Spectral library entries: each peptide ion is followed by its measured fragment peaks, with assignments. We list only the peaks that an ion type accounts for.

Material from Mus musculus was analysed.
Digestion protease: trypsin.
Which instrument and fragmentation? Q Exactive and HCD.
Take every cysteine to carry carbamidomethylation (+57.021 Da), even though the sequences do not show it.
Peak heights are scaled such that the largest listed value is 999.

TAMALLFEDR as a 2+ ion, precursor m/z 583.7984
> 84.045 93 = imm. E-H2O
> 86.097 999 = imm. L/I
> 104.053 77 = imm. M
> 120.082 441 = imm. F
> 145.097 264 = a2
> 173.092 79 = b2
> 175.119 239 = y1
> 304.133 65 = b3
> 679.338 110 = y5
> 792.424 87 = y6
> 863.461 241 = y7
Match probability: 99%

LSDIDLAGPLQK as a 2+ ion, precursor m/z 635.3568
> 88.040 222 = imm. D
> 101.072 227 = imm. Q
> 129.103 724 = y1-H2O
> 130.087 242 = y1-NH3
> 147.113 999 = y1
> 173.128 733 = a2
> 201.124 853 = b2
> 258.146 310 = y2-NH3
> 275.172 193 = y2
> 298.140 227 = b3-H2O
> 316.152 268 = b3
> 421.242 142 = y8²⁺
> 485.309 172 = y4
> 542.332 894 = y5
> 544.260 204 = b5
> 613.368 523 = y6
> 726.452 329 = y7
> 841.476 510 = y8
> 1069.586 239 = y10
Match probability: 99%